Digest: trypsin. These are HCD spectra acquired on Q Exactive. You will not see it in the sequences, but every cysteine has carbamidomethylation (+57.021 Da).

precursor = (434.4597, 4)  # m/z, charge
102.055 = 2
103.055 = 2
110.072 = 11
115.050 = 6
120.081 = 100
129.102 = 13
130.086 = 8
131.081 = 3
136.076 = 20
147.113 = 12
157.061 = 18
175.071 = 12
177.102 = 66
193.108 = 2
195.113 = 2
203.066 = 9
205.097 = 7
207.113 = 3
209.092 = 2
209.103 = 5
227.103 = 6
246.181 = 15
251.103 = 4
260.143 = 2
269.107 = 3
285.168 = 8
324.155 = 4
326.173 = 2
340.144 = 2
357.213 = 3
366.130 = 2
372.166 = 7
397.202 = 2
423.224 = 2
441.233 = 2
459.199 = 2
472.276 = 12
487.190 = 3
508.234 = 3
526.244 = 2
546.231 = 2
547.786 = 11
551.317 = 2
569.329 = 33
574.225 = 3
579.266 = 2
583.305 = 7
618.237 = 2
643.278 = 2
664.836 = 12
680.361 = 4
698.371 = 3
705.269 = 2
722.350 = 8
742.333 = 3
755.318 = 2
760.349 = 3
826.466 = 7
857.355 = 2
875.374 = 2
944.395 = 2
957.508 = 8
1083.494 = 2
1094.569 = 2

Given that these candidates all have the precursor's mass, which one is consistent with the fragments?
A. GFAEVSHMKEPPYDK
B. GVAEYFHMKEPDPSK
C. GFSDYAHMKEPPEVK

Option: C; peptide: GFSDYAHMKEPPEVK. Compare the matched b and y ions: 2 for A, 1 for B and 14 for C.

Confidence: firm
Annotated peaks: imm. F (120.081), a2 (177.102), y5 (569.329), imm. Y (136.076), y2 (246.181), y1-H2O (129.102), y11(2+) (664.836), y4 (472.276), int. SD-CO (175.071), y1 (147.113), y9(2+) (547.786), imm. H (110.072), int. SD (203.066), y12(2+) (722.350), y8 (957.508), y1-NH3 (130.086), y5(2+) (285.168), int. YAH (372.166), b2 (205.097), y7 (826.466), y10(2+) (583.305), int. EP (227.103), int. AH (209.103), y6-H2O (680.361), int. EPP (324.155), y6 (698.371), y3-H2O (357.213), int. HM (269.107), int. DYAH (487.190), int. AHM (340.144), int. SDY (366.130), int. PPEV (423.224), int. PEV (326.173), int. PP (195.113), imm. E (102.055), y5-H2O (551.317), y9 (1094.569), int. HMK (397.202), int. HMKE (526.244), int. EP-H2O (209.092), int. MK (260.143)